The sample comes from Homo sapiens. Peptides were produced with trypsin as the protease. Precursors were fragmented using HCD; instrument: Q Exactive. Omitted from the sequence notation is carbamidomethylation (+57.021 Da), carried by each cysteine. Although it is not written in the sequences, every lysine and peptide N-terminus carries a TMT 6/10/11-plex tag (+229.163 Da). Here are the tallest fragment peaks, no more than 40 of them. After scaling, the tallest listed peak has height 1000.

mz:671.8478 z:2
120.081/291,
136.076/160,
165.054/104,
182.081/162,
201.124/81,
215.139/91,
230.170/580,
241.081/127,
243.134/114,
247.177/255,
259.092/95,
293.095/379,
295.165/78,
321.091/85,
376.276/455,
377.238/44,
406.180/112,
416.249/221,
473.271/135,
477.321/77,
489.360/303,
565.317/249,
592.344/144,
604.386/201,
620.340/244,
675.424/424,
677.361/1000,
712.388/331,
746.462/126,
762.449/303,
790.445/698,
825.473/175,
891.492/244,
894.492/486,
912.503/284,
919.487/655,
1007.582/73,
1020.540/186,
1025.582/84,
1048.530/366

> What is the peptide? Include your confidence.
WGFGLEELY (0.99)

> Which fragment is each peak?
y1+ = 182.081; y2+ = 295.165; b1+ = 416.249; b2+ = 473.271; b3+ = 620.340; b4+ = 677.361; b5+ = 790.445; b6+ = 919.487; b7+ = 1048.530; a3+ = 592.344; a5+ = 762.449; a6+ = 891.492; a7+ = 1020.540; internal LE-CO = 215.139; internal EE-H2O = 241.081; internal LE = 243.134; internal EE = 259.092; imm(F) = 120.081; imm(Y) = 136.076; cleaved tag = 230.170

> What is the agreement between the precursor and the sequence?
Theoretical m/z = 671.8477, thus error = +0.2 ppm.

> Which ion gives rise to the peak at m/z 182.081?
m/z 182.081, ion y1+, the last residue (Y), charge 1+.

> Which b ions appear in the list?
b1, b2, b3, b4, b5, b6 and b7.

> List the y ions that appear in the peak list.
y1 and y2.